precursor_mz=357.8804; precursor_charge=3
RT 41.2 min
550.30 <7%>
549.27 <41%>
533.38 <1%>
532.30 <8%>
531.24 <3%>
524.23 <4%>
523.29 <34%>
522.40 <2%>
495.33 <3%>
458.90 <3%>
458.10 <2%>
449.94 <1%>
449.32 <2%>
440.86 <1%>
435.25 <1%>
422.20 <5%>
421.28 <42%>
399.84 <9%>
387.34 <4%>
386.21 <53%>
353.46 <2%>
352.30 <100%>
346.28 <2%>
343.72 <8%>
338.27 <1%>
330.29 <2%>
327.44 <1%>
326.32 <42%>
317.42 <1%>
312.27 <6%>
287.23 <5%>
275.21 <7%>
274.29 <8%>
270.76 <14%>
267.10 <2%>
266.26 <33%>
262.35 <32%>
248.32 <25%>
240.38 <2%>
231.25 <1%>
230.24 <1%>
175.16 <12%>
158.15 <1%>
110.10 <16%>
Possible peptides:
1. [TMT6plex]-GVHQFVR | high, 99%
Modified residues: a TMT 6/10/11-plex tag on the N-terminus
Formula: C46[13C]4H79N14[15N]O11
Share of listed intensity explained: 61%
Protein match: WASH complex subunit 4 (PAPYR_618, A0ABQ8UUT7)
Species: Paratrimastix pyriformis
Neutral mass: 1070.619 Da
Stretches of unproven order: none
What each peak is: {"110.10": "immonium H", "175.16": "y1", "262.35": "b3++", "274.29": "y2", "287.23": "b1", "326.32": "b4++", "343.72": "y5++", "386.21": "b2", "387.34": "b2 isotope", "399.84": "b5++", "421.28": "y3", "422.20": "y3 isotope", "449.32": "b6++", "495.33": "a3", "523.29": "b3", "524.23": "b3 isotope", "532.30": "y4-NH3", "533.38": "y4-NH3 isotope", "549.27": "y4", "550.30": "y4 isotope"}

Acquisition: The sample derives from Paratrimastix pyriformis. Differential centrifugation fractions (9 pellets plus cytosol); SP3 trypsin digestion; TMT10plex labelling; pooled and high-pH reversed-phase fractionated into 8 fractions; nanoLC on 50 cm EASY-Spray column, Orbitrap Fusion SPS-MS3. The sample: material: cells; tmt channels: differential centrifugation subcellular fractions (LOPIT). Enzymatic digestion was performed using trypsin. The measurements used Orbitrap Fusion as the mass spectrometer and CID for fragmentation. MS2 resolution: low (0.5 m/z tolerance).